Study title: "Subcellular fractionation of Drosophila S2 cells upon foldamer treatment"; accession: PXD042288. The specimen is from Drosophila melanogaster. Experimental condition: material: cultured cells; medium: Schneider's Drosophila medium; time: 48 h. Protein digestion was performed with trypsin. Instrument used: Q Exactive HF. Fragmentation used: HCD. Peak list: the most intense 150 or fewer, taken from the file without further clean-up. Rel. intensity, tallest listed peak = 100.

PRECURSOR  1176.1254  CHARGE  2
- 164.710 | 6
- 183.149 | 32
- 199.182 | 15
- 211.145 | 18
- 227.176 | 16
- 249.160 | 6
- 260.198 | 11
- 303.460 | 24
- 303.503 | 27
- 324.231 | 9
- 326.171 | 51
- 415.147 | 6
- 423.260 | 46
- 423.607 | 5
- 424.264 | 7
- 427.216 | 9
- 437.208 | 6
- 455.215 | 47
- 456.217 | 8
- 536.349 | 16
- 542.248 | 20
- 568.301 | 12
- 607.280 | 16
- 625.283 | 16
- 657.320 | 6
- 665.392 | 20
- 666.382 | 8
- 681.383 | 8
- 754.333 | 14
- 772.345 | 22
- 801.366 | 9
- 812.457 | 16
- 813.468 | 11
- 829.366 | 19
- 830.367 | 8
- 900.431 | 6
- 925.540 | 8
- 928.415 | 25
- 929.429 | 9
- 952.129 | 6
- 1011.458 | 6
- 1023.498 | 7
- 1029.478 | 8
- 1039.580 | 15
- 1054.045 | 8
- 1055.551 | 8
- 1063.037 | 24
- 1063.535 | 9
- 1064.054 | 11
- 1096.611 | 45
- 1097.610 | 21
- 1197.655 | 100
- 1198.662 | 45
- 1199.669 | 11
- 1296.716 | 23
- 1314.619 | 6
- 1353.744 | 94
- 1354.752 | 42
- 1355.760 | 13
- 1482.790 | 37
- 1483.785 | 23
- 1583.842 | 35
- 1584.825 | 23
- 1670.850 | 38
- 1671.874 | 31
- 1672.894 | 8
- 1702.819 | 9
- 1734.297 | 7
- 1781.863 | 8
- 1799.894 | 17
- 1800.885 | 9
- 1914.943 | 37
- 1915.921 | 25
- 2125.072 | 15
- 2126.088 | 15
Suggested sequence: ILPIDESTEGVTGNLFEIYLK (confidence 99%)
Modifications: none
Chemical formula: C108H171N23O35
Calculated mass: 2350.2308 Da
Mass error: +2.3 ppm
Share of listed intensity explained: 71%
Bonds covered: 18 of 20
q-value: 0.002
Neutral mass: 2350.236 Da
Assignments:
183.149 internal LP-CO
199.182 a2
211.145 internal LP
227.176 b2
260.198 y2
324.231 b3
326.171 internal PID
423.260 y3
424.264 y3 M+1
455.215 internal PIDE
456.217 internal PIDE M+1
536.349 y4
542.248 internal PIDES
665.392 y5
681.383 b6
812.457 y6
813.468 y6 M+1
925.540 y7
1039.580 y8
1054.045 y19-H2O++
1063.037 y19++
1063.535 y19++ M+1
1096.611 y9
1097.610 y9 M+1
1197.655 y10
1198.662 y10 M+1
1199.669 y10 M+2
1296.716 y11
1353.744 y12
1354.752 y12 M+1
1355.760 y12 M+2
1482.790 y13
1483.785 y13 M+1
1583.842 y14
1670.850 y15
1799.894 y16
1800.885 y16 M+1
1914.943 y17
2125.072 y19
2126.088 y19 M+1